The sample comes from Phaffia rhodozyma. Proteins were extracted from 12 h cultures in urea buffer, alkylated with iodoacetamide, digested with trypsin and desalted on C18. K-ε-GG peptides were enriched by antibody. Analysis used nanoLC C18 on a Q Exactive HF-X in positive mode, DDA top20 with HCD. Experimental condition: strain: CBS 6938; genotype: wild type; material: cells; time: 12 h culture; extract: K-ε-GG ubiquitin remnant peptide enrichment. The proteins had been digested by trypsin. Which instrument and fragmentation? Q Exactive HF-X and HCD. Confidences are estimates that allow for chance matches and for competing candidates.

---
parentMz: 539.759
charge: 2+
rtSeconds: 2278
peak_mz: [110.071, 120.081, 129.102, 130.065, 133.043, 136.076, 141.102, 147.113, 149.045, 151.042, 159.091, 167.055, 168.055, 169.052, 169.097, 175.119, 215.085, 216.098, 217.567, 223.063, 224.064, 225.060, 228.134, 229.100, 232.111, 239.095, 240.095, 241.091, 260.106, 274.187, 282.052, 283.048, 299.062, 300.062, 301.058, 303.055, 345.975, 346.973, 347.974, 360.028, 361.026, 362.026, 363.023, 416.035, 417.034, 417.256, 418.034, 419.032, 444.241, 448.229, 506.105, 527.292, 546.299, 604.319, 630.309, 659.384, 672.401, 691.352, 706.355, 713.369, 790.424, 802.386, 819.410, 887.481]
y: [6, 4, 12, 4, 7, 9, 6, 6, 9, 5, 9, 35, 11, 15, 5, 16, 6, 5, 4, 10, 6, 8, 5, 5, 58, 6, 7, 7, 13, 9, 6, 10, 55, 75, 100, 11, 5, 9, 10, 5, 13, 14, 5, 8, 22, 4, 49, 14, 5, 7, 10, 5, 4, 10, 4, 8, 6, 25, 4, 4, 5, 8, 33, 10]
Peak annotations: y1 +R at 175.119 | y3 +SW at 448.229 | y5 +GV at 604.319 | y6 +S at 691.352 | y7 +Q at 819.410 | b2 +C(cam)V at 260.106 | y7-NH3 at 802.386 | a1 at 133.043 | a2 at 232.111 | imm W at 159.091
Peptide: C(cam)VQSGVSWR [99%]
PTMs: carbamidomethylation on C1; Formula: C45H71N15O14S; Theoretical neutral mass: 1077.5026 Da; Intensity explained: 21%; Cleavages seen: 5 of 8; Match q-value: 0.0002; Organism: Phaffia rhodozyma; Measured neutral mass: 1077.503 Da; Order not shown by the fragments: C1-V2, G5-V6, S7-W8